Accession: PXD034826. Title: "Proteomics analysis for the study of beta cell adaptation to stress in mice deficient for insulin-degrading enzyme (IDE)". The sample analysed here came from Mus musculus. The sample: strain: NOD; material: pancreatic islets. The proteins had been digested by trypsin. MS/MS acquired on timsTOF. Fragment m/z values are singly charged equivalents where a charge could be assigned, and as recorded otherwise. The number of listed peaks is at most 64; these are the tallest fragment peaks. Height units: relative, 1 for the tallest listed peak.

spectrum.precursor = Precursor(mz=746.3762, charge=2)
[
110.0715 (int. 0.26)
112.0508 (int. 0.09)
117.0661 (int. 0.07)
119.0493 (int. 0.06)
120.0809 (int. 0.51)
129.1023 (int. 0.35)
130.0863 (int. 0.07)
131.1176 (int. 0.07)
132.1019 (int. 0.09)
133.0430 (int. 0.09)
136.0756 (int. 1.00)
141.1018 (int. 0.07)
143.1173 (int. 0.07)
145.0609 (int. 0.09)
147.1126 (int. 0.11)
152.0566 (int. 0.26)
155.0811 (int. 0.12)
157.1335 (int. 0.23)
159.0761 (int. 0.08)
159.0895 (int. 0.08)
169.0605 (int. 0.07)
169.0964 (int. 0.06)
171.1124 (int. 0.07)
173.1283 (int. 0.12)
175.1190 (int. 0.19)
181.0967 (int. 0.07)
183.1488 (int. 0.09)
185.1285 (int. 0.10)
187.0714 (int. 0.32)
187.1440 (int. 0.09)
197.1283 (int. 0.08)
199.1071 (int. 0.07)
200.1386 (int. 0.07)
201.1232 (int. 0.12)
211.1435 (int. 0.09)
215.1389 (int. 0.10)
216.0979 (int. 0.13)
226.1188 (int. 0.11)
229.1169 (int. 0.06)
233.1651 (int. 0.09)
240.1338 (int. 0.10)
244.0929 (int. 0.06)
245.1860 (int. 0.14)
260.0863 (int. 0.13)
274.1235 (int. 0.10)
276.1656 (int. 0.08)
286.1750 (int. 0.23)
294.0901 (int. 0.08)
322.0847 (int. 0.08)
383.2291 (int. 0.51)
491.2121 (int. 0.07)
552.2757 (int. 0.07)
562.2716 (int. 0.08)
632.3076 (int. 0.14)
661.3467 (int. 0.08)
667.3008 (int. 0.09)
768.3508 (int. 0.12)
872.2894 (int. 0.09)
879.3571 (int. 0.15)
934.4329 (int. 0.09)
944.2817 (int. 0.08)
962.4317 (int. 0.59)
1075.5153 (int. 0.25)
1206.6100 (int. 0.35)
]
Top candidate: EGVPGAAGAHVDGELL (prob. 0.40)
Matched peaks:
[
110.0715 (int. 0.26) "imm H"
112.0508 (int. 0.09) "unknown"
117.0661 (int. 0.07) "unknown"
119.0493 (int. 0.06) "unknown"
120.0809 (int. 0.51) "unknown"
129.1023 (int. 0.35) "unknown"
130.0863 (int. 0.07) "unknown"
131.1176 (int. 0.07) "unknown"
132.1019 (int. 0.09) "y1"
133.0430 (int. 0.09) "unknown"
136.0756 (int. 1.00) "unknown"
141.1018 (int. 0.07) "unknown"
143.1173 (int. 0.07) "unknown"
145.0609 (int. 0.09) "unknown"
147.1126 (int. 0.11) "unknown"
152.0566 (int. 0.26) "unknown"
155.0811 (int. 0.12) "unknown"
157.1335 (int. 0.23) "unknown"
159.0761 (int. 0.08) "a2"
159.0895 (int. 0.08) "unknown"
169.0605 (int. 0.07) "b2-H2O"
169.0964 (int. 0.06) "unknown"
171.1124 (int. 0.07) "unknown"
173.1283 (int. 0.12) "unknown"
175.1190 (int. 0.19) "unknown"
181.0967 (int. 0.07) "unknown"
183.1488 (int. 0.09) "unknown"
185.1285 (int. 0.10) "unknown"
187.0714 (int. 0.32) "b2"
187.1440 (int. 0.09) "unknown"
197.1283 (int. 0.08) "unknown"
199.1071 (int. 0.07) "unknown"
200.1386 (int. 0.07) "unknown"
201.1232 (int. 0.12) "unknown"
211.1435 (int. 0.09) "unknown"
215.1389 (int. 0.10) "unknown"
216.0979 (int. 0.13) "unknown"
226.1188 (int. 0.11) "unknown"
229.1169 (int. 0.06) "unknown"
233.1651 (int. 0.09) "unknown"
240.1338 (int. 0.10) "unknown"
244.0929 (int. 0.06) "unknown"
245.1860 (int. 0.14) "y2"
260.0863 (int. 0.13) "unknown"
274.1235 (int. 0.10) "unknown"
276.1656 (int. 0.08) "unknown"
286.1750 (int. 0.23) "unknown"
294.0901 (int. 0.08) "unknown"
322.0847 (int. 0.08) "unknown"
383.2291 (int. 0.51) "unknown"
491.2121 (int. 0.07) "unknown"
552.2757 (int. 0.07) "unknown"
562.2716 (int. 0.08) "unknown"
632.3076 (int. 0.14) "unknown"
661.3467 (int. 0.08) "unknown"
667.3008 (int. 0.09) "unknown"
768.3508 (int. 0.12) "unknown"
872.2894 (int. 0.09) "unknown"
879.3571 (int. 0.15) "unknown"
934.4329 (int. 0.09) "unknown"
944.2817 (int. 0.08) "unknown"
962.4317 (int. 0.59) "unknown"
1075.5153 (int. 0.25) "unknown"
1206.6100 (int. 0.35) "y13"
]